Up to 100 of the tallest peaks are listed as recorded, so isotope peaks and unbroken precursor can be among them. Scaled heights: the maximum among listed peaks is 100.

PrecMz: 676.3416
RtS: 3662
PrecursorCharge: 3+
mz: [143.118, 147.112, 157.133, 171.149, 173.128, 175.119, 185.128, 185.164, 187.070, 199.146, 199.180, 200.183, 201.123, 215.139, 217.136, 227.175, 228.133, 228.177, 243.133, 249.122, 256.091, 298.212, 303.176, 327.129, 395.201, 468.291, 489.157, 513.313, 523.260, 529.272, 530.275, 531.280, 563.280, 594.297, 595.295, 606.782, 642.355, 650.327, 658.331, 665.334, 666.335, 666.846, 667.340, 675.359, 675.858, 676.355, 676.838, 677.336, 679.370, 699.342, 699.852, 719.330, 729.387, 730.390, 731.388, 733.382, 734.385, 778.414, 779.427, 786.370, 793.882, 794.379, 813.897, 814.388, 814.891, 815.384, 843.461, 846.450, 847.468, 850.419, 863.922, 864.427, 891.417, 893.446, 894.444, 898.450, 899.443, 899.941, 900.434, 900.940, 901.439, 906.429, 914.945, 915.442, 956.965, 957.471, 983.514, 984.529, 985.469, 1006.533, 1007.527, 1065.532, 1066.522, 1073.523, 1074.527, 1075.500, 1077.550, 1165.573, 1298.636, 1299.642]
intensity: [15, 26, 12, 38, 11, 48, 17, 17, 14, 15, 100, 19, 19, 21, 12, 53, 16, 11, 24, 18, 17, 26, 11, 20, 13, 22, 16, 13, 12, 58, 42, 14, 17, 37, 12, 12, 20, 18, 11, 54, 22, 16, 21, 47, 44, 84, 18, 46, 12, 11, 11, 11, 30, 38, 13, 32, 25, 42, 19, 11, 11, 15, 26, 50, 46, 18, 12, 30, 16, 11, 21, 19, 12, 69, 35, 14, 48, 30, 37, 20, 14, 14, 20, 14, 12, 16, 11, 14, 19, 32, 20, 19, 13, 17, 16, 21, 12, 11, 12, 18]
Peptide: VVEILFNHGADIEAQSER, 90%
Mods: none
Elemental formula: C88H139N25O30
Calculated monoisotopic mass: 2026.0120 Da
Intensity explained: 10%
Backbone bonds with an ion: 7 of 17
Neutral mass: 2026.003 Da
Labelled peaks: y1 175.119, a2 171.149, y10 1075.500, y16(2+) 914.945, b2 199.146, y14(2+) M+1 794.379, y16-NH3(2+) 906.429, y16(2+) M+1 915.442, y11(2+) 606.782, y6 719.330, y15(2+) 850.419, y14(2+) 793.882
Probable second peptide in the scan: IIAVGGDVGEEHLGLSSVDR, 3+, precursor 675.02. Ions: b2 227.175, b3 298.212, y5 563.280, y7 733.382, y12 1298.636

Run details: Sample source (organism): Nasonia vitripennis. The digest was prepared with trypsin. Which instrument? Q Exactive HF.